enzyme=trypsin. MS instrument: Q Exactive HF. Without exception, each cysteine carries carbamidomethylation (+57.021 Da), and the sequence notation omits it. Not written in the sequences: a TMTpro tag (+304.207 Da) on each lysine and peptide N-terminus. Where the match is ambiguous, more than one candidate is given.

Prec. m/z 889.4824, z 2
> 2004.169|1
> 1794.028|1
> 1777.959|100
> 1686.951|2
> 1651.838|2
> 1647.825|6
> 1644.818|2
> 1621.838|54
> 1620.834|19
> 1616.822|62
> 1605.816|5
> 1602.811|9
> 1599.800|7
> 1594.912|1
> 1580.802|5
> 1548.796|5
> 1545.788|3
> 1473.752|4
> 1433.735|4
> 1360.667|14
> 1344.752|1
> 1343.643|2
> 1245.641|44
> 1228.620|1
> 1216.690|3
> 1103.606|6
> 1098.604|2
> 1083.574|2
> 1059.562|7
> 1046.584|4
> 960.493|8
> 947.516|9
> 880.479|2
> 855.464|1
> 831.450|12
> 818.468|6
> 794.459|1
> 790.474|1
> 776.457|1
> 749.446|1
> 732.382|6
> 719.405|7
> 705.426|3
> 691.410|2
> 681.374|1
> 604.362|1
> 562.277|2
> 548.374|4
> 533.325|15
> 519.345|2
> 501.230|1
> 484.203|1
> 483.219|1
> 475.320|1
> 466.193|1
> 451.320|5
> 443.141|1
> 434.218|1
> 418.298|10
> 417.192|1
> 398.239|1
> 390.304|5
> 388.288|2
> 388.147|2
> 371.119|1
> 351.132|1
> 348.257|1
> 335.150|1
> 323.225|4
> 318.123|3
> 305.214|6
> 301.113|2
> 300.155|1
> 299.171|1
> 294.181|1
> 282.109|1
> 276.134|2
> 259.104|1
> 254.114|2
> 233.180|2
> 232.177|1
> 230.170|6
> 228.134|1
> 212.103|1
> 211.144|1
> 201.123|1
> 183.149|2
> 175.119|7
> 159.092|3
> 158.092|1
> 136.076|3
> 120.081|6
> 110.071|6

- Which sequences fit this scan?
  LDWVEVGLQVCR
Estimated confidence: secure, 99%

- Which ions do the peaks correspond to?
  1777.959 -> p | 1245.641 -> y10 | 533.325 -> b2 | 1360.667 -> y11 | 831.450 -> y7 | 418.298 -> b1 | 947.516 -> b5 | 960.493 -> y8 | 719.405 -> b3 | 175.119 -> y1 | 1059.562 -> y9 | 1103.606 -> b7 | 732.382 -> y6 | 818.468 -> b4 | 305.214 -> cleaved tag | 390.304 -> a1 | 1046.584 -> b6 | 318.123 -> y2-NH3 | 1216.690 -> b8 | 159.092 -> imm W | 691.410 -> a3 | 880.479 -> p-H2O++ | 562.277 -> y4 | 1343.643 -> y11-NH3 | 434.218 -> y3 | 1344.752 -> b9 | 335.150 -> y2 | 158.092 -> y1-NH3 | 299.171 -> int. GLQ | 398.239 -> int. VGLQ | 417.192 -> y3-NH3 | 790.474 -> a4 | 1228.620 -> y10-NH3

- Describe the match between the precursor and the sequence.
  The theoretical value, m/z 889.4831, yields a relative error of -0.8 ppm.